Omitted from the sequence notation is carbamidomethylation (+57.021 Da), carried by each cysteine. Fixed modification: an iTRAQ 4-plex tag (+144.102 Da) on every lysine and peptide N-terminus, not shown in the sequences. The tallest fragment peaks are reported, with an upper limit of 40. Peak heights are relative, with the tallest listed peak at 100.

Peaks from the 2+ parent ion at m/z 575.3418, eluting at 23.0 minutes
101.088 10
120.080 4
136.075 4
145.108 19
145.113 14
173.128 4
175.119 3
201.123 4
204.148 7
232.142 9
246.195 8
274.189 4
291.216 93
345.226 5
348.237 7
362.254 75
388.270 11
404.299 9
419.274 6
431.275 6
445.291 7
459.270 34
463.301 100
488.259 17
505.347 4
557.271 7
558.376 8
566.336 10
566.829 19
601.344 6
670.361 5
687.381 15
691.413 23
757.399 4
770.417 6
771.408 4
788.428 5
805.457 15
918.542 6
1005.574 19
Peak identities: y1 (291.216); y2 (362.254); y3 (463.301); y5 (691.413); y6 (805.457); y7 (918.542); b1 (232.142); b2 (345.226); b3 (459.270); b5 (687.381); b6 (788.428); y1-NH3 (274.189); y3-H2O (445.291); y4-H2O (558.376); b4-NH3 (557.271); b5-NH3 (670.361); b6-H2O (770.417); b6-NH3 (771.408); a1 (204.148); a3 (431.275); parent-H2O^2+ (566.336); parent-NH3^2+ (566.829)
What it could be: {"SLNDITAK": 0.98}
PTMs: only the fixed ones; Cleavages seen: 6 of 7; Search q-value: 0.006; Protein: ATP synthase peripheral stalk subunit OSCP, mitochondrial (ATP5PO, P48047); Residues: 91-98; Measured neutral mass: 1148.669 Da; Residues the ladder does not order: D4-I5

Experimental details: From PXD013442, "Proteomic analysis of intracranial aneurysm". The sample under study is from Homo sapiens. Protease used: trypsin. Precursors were fragmented using HCD; instrument: LTQ Orbitrap.